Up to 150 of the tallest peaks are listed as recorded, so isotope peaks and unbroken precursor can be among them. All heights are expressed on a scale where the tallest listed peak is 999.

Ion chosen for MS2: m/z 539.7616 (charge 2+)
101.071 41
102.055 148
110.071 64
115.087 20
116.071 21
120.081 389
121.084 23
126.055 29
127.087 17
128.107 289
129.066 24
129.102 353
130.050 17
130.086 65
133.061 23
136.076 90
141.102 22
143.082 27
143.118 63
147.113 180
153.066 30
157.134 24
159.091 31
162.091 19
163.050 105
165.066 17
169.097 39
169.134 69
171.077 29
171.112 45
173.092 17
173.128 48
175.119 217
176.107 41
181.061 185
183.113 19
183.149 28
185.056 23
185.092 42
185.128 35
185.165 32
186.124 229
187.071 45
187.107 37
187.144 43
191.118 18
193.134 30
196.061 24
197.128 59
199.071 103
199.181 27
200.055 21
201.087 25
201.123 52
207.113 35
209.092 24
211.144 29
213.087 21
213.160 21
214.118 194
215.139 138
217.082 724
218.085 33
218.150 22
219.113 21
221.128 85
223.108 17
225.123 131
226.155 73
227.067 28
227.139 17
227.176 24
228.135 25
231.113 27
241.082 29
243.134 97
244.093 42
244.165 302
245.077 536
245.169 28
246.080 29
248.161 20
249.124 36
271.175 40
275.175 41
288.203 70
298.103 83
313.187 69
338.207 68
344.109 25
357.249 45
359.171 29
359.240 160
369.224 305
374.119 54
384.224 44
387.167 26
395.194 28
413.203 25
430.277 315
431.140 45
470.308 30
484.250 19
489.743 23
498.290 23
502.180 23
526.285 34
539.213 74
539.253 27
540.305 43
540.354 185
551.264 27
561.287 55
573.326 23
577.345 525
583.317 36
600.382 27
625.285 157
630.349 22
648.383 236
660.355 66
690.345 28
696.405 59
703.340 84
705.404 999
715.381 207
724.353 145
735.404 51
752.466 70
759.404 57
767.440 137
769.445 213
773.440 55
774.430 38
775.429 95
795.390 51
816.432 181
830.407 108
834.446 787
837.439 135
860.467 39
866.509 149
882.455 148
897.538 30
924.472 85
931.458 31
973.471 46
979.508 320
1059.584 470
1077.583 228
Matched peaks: 102.055 -> Imm-E; 120.081 -> Imm-F; 121.084 -> Imm-F M+1; 175.119 -> y1; 217.082 -> a2; 218.085 -> a2 M+1; 227.067 -> b2-H2O; 245.077 -> b2; 246.080 -> b2 M+1; 271.175 -> y2-NH3; 288.203 -> y2; 359.240 -> y3; 374.119 -> b3; 430.277 -> y4; 431.140 -> b4; 502.180 -> b5; 577.345 -> y5; 648.383 -> y6; 705.404 -> y7; 816.432 -> y8-H2O; 834.446 -> y8
ID: DEEGAFAAIR - near certain, 99%
PTMs: none
Calculated monoisotopic mass: 1077.5091 Da
Matched intensity: 38%
Backbone bonds with an ion: 8 of 9
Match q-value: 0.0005
Measured neutral mass: 1077.509 Da

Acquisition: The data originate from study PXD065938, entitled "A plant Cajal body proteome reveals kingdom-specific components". Organism: Nicotiana benthamiana. The sample: material: leaf nuclear fractions and isolated Cajal bodies; extract: fluorescence-activated sorted nuclei and particles, crosslink reversed; method: label-free, Orbitrap Exploris 480, top20 HCD; pooled peak list. Peptides were generated by digestion with trypsin. Fragment m/z values are singly charged equivalents where a charge could be assigned, and as recorded otherwise.